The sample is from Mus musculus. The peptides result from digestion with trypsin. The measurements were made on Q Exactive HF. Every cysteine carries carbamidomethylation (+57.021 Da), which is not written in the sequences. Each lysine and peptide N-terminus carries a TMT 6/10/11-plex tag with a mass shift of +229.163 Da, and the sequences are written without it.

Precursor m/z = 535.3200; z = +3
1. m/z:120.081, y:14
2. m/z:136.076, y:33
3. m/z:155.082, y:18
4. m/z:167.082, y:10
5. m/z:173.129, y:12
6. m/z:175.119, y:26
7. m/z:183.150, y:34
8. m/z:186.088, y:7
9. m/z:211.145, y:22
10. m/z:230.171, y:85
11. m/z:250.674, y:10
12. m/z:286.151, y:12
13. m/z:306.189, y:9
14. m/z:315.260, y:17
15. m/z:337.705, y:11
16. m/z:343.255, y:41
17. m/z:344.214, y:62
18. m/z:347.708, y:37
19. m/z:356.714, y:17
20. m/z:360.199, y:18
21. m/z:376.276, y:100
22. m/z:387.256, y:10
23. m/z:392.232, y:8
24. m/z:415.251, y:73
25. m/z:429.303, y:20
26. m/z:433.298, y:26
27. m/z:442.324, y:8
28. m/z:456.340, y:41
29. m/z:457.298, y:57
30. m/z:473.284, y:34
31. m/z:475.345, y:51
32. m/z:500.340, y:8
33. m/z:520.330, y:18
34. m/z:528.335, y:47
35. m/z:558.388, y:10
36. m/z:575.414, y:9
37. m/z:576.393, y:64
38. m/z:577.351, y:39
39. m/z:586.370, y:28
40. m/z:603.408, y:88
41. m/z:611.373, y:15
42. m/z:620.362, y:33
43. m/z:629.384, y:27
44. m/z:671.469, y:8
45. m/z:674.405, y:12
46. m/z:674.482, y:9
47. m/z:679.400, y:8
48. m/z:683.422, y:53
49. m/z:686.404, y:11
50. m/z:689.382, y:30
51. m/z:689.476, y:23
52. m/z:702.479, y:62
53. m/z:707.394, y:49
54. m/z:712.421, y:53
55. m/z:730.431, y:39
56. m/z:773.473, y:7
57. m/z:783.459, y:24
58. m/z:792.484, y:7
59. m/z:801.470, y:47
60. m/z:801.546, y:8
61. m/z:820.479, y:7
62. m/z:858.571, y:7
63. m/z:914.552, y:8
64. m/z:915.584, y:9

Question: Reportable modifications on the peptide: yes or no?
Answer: No, nothing to report.

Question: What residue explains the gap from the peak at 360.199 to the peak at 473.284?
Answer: Gap of 113.085 observed, consistent with residue mass 113.084 for leucine or isoleucine (L/I).

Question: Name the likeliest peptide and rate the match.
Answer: NIYSLTPLLGQR
Certainty: 99%

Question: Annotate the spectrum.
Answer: 175.12 is y1, 360.20 is y3, 473.28 is y4, 586.37 is y5, 683.42 is y6, 344.21 is b1, 457.30 is b2, 620.36 is b3, 707.39 is b4, 820.48 is b5, 286.15 is y2-NH3, 689.38 is b4-H2O, 429.30 is a2, 679.40 is a4, 792.48 is a5, 136.08 is immonium Y, 230.17 is whole tag

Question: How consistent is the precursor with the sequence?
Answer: Calculated m/z: 535.3172; error: +5.3 ppm.

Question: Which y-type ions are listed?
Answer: y1, y3, y4, y5 and y6.

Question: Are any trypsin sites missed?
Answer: Missed cleavages: none.

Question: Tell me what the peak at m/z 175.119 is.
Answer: m/z: 175.119 | Ion: y1 | Description: the last residue (R), charge 1+